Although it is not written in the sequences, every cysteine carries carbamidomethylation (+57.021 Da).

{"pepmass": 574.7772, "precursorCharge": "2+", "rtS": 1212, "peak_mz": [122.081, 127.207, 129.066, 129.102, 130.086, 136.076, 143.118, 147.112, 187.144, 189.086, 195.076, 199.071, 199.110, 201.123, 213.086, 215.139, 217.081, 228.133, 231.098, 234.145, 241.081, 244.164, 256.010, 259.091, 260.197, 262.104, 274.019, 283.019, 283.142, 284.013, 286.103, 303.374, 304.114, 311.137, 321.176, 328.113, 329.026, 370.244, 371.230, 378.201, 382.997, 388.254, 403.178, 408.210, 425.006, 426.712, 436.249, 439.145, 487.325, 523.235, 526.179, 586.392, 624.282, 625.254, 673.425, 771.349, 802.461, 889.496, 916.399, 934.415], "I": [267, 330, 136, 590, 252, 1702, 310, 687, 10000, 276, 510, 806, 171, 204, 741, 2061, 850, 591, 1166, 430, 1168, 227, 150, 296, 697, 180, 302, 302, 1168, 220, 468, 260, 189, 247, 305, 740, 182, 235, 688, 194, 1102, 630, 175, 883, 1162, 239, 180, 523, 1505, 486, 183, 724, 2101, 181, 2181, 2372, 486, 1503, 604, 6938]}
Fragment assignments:
147.112 y1 +K
234.145 y2 +S
321.176 y3 +S
408.210 y4 +S
523.235 y5 +D
624.282 y6 +T
771.349 y7 +F
934.415 y8 +Y
215.139 b2 +TI
378.201 b3 +Y
129.102 y1-H2O
130.086 y1-NH3
916.399 y8-H2O
187.144 a2
189.086 internal TD-CO
199.071 internal TD-H2O
217.081 internal TD
262.104 internal SSS
283.142 internal YF-CO
286.103 internal TDS-H2O
304.114 internal TDS
311.137 internal YF
136.076 imm. Y
Assignment: TIYFTDSSSK
Probability: 0.99
Elemental formula: C51H77N11O19; Intensity explained: 62%; Cleavages seen: 8 of 9; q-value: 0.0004; Source protein: Adipocyte plasma membrane-associated protein (APMAP, A0A2B4RKT6); Observed mass: 1147.540 Da; Residues whose order the peaks leave open: T1-I2

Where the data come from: Cleavage enzyme: trypsin. These are HCD spectra.